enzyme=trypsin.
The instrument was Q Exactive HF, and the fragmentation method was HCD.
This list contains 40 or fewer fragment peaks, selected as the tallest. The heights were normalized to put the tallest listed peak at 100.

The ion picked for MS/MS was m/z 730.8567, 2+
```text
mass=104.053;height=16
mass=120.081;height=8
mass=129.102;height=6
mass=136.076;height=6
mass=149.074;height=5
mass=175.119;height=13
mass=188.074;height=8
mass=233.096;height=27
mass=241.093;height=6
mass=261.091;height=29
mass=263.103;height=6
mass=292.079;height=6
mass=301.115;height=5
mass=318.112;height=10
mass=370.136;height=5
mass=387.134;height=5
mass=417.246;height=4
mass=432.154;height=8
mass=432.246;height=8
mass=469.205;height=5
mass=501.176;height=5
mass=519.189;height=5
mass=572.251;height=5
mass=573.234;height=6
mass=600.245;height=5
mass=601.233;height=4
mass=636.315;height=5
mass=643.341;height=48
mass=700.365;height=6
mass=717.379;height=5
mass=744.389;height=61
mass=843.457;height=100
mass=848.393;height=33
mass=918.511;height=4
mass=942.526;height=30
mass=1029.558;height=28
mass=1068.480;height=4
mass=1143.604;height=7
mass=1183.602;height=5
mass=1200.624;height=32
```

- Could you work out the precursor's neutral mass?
  From (m/z − 1.00728) × 2 we get 1459.699 Da.

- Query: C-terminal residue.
  Residue: arginine (R).

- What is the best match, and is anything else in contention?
  MEGNSVVTPEIER (very high, 99%)

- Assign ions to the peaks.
  175.119 -> y1+, 417.246 -> y3+, 643.341 -> y5+, 744.389 -> y6+, 843.457 -> y7+, 942.526 -> y8+, 1029.558 -> y9+, 1143.604 -> y10+, 1200.624 -> y11+, 261.091 -> b2+, 318.112 -> b3+, 432.154 -> b4+, 519.189 -> b5+, 1183.602 -> y11-NH3+, 501.176 -> b5-H2O+, 600.245 -> b6-H2O+, 601.233 -> b6-NH3+, 233.096 -> a2+, 301.115 -> int(EGN), 104.053 -> imm M